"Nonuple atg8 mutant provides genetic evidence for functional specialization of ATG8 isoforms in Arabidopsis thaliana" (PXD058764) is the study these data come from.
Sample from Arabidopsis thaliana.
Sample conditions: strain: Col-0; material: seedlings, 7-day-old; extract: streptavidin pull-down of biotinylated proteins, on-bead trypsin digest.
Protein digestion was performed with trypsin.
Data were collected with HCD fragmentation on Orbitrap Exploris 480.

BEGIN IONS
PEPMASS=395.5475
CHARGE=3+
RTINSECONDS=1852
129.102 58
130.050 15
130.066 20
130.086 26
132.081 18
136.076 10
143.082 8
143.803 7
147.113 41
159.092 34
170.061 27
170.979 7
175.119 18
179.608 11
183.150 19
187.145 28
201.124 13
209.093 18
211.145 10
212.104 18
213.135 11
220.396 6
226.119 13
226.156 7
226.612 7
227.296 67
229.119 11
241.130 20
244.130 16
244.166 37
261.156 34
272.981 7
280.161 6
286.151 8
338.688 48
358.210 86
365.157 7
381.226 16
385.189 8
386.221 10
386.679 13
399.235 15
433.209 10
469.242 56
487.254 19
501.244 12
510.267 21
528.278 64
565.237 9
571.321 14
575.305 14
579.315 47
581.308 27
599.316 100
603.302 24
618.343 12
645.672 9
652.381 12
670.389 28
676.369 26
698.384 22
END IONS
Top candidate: ERIEAVEPNK
ID confidence: 99%
Alternatives: none
Molecular formula: C50H85N15O18
Precursor mass error: +0.8 ppm
Explained intensity: 51%
Order not fixed by the main ion series: E1-R2
Fragment assignments: y1+ at 147.113; y2+ at 261.156; y3+ at 358.210; y3++ at 179.608; y4+ at 487.254; y4++ at 244.130; b2+ at 286.151; b3+ at 399.235; b4+ at 528.278; b5+ at 599.316; b6+ at 698.384; y1-H2O+ at 129.102; y1-NH3+ at 130.086; y4-H2O+ at 469.242; y7-NH3++ at 385.189; b3-H2O+ at 381.226; b4-H2O+ at 510.267; b5-H2O+ at 581.308; a5+ at 571.321; a6+ at 670.389; internal VE-CO at 201.124; internal PN at 212.104; internal VE at 229.119